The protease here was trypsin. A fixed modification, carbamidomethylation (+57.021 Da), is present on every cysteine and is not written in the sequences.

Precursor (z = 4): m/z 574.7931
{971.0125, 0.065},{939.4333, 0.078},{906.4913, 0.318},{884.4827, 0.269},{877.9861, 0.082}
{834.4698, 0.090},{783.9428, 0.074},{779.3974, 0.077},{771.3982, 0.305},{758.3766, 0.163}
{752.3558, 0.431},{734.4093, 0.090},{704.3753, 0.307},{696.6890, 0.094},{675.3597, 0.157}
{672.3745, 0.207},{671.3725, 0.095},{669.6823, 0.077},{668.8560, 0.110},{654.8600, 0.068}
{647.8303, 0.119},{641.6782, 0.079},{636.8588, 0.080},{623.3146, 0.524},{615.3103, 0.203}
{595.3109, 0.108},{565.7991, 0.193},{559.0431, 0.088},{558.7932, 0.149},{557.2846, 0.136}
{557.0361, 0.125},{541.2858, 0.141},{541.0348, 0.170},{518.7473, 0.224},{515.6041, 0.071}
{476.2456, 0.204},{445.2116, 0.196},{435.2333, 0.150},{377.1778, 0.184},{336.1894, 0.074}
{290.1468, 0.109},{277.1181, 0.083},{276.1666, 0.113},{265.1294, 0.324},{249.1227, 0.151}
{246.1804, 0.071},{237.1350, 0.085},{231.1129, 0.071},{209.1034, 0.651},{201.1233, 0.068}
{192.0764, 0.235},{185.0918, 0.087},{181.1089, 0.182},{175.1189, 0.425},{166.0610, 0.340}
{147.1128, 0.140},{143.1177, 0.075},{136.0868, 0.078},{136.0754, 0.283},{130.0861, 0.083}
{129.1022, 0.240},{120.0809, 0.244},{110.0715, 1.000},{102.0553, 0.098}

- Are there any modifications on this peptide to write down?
  Yes, the peptide bears oxidation on M3.

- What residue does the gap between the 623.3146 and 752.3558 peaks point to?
  The observed gap, 129.0412, agrees with the residue mass of glutamate (E), 129.0426.

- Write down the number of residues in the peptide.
  20 amino acid residues.

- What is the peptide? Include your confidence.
  AHM[+15.9949]EGSTVVRPLLHEFVSDR
Match probability: 0.99

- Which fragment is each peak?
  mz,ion
175.1189,y1
290.1468,y2
377.1778,y3
476.2456,y4
623.3146,y5
752.3558,y6
445.2116,y7²⁺
734.4093,y12²⁺
783.9428,y13²⁺
834.4698,y14²⁺
877.9861,y15²⁺
906.4913,y16²⁺
971.0125,y17²⁺
696.6890,y18³⁺
557.0361,y19⁴⁺
209.1034,b2
647.8303,b12²⁺
704.3753,b13²⁺
515.6041,b14³⁺
181.1089,a2
558.7932,precursor-CH4SO⁴⁺
201.1233,TV internal
249.1227,EF-CO internal
277.1181,EF internal
102.0553,imm. E
110.0715,imm. H
120.0809,imm. F
557.2846,y19⁴⁺ M+1
559.0431,precursor-CH4SO⁴⁺ M+1